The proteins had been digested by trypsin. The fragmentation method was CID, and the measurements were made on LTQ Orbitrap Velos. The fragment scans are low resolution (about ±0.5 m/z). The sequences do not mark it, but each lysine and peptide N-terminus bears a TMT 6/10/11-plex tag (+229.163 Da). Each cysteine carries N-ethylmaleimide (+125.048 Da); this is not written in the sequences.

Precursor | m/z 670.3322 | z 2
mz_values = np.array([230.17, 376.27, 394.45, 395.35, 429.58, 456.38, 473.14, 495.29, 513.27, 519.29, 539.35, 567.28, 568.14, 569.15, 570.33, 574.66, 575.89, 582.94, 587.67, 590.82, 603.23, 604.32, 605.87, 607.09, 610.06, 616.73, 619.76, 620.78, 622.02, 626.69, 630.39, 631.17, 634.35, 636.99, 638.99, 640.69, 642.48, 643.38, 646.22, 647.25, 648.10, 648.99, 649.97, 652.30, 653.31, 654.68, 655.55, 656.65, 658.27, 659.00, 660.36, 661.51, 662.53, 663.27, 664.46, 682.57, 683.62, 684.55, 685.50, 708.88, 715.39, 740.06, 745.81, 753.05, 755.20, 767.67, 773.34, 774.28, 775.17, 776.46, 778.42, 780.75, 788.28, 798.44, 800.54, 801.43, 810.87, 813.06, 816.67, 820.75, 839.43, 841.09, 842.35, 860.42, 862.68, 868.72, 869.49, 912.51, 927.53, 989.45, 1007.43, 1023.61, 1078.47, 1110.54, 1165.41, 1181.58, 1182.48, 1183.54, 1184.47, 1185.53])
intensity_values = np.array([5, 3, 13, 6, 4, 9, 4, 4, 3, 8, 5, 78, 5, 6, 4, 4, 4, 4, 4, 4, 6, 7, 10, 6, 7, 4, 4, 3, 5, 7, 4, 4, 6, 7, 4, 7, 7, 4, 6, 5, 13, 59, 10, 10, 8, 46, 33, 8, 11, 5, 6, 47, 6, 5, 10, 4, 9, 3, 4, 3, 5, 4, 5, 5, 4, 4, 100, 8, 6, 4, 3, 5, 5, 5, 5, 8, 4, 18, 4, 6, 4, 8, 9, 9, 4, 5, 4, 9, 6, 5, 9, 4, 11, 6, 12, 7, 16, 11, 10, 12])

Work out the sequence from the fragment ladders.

With m/z 670.3322 and charge 2+, the precursor has a neutral mass of 1338.650 Da.

The b series is read from the N-terminus and starts from a proton (1.007):
b? 658.27: +657.26 = perhaps A + K(+229.16), after taking off the terminal +229.16 (order unknown)
b? 773.34: +115.07 = D
b? 860.42: +87.08 = S
b? 1007.43: +147.01 = F
b? 1078.47: +71.04 = A
b? 1165.41: +86.94 = S
The whole peptide (MH+ - H2O) lies 156.24 above the last b ion, matching R

These singly charged ions give only part of the sequence: [gap 657.26]DSFASR.

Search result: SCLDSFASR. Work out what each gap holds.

657.26: (+229.16)-SC(+125.05)L, 657.336 by calculation
Total: 1338.644 Da calculated, 1338.650 Da from the precursor.

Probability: 0.99
Ions assigned: 567.28 [y5], 568.14 [y5 13C], 630.39 [a3], 658.27 [b3], 661.51 [precursor-18^2], 773.34 [b4], 774.28 [b4 13C], 842.35 [b5-18], 860.42 [b5], 989.45 [b6-18], 1007.43 [b6], 1078.47 [b7], 1165.41 [b8]